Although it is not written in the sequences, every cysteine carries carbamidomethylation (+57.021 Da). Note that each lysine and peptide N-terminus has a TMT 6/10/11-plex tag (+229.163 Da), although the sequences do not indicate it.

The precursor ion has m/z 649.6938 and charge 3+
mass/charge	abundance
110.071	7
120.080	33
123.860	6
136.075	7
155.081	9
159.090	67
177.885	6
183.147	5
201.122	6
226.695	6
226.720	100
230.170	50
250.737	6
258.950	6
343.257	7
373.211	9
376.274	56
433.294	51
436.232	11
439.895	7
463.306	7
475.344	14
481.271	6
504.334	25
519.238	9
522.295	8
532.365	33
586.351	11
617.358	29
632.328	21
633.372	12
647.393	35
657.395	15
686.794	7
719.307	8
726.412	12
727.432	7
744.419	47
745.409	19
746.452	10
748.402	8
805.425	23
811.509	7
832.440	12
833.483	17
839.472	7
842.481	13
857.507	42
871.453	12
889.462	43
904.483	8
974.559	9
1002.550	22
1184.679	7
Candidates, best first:
#1 LGWASLWVGDEAGK (0.99)
Elemental formula: C85[13C]8H141N19[15N]2O24
Intensity explained: 43%
Bonds covered: 12 of 13
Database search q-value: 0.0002
Stretches of unproven order: G2-W3
Assignments: 159.090 immonium W, 230.170 cleaved tag, 343.257 b1, 376.274 y1, 433.294 y2, 504.334 y3, 586.351 b3, 633.372 y4, 657.395 b4, 726.412 b5-H2O, 744.419 b5, 748.402 y5, 805.425 y6, 857.507 b6, 904.483 y7
Further peaks fit a co-eluting peptide: ECILSGLLSVDGVK (3+), giving 475.344 y2, 519.238 b2, 532.365 y3, 632.328 b3, 647.393 y4, 745.409 b4, 746.452 y5, 832.440 b5, 833.483 y6, 889.462 b6, 1002.550 b7

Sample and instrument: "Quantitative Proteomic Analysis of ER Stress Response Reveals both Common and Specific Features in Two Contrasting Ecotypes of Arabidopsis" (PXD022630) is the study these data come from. The sample originates from Arabidopsis thaliana. Sample conditions: material: whole seedlings. Cleavage enzyme: trypsin. Recorded with HCD fragmentation (instrument: Q Exactive).